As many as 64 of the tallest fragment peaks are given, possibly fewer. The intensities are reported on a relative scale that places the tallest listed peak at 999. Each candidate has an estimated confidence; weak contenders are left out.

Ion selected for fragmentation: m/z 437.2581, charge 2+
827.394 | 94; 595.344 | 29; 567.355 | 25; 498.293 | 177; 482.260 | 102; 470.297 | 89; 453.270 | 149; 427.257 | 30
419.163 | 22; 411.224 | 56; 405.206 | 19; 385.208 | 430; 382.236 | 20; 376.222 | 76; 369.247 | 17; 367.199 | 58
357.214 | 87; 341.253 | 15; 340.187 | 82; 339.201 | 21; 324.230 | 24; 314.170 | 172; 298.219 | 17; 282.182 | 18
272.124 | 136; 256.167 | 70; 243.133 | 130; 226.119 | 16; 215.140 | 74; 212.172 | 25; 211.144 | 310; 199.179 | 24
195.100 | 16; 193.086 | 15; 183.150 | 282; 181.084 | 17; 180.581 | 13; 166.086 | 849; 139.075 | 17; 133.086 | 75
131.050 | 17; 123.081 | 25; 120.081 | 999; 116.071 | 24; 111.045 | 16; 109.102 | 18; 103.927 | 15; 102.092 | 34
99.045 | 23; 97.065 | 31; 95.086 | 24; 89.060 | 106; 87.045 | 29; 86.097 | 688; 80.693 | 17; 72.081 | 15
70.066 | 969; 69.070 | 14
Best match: IEAALPLF
Posterior probability: 99%
Theoretical neutral mass: 872.5008 Da
Cleavages seen: 6 of 7
Precursor neutral mass: 872.502 Da
Order not fixed by the main ion series: I1-E2
Fragment ions: 70.066 Imm-P; 86.097 Imm-L/I; 120.081 Imm-F; 166.086 y1; 183.150 int(LP-28); 211.144 int(LP); 215.140 a2; 243.133 b2; 256.167 int(AAL); 272.124 int(EAA); 282.182 int(ALP); 314.170 b3; 324.230 int(LPL); 357.214 a4; 367.199 b4-18; 376.222 y3; 385.208 b4; 470.297 a5; 498.293 b5; 595.344 b6

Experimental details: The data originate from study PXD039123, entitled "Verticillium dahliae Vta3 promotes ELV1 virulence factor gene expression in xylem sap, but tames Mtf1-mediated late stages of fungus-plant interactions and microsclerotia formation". This sample is of Verticillium dahliae JR2 origin. The study examines how the transcription factor Vta3 of the tomato wilt fungus Verticillium dahliae controls virulence genes and the regulator Mtf1. For proteomics, GFP-Trap pull-downs from the wild type, a free-GFP strain and a Vta3-GFP strain tested whether Mtf1 co-purifies with Vta3. The sample: strain: JR2; material: mycelium; medium: potato dextrose medium; time: 5 days growth; extract: GFP-Trap pull-down eluate. Digestion enzyme: trypsin. The experiment used Q Exactive HF as its mass spectrometer. Fragment m/z values are singly charged equivalents where a charge could be assigned, and as recorded otherwise.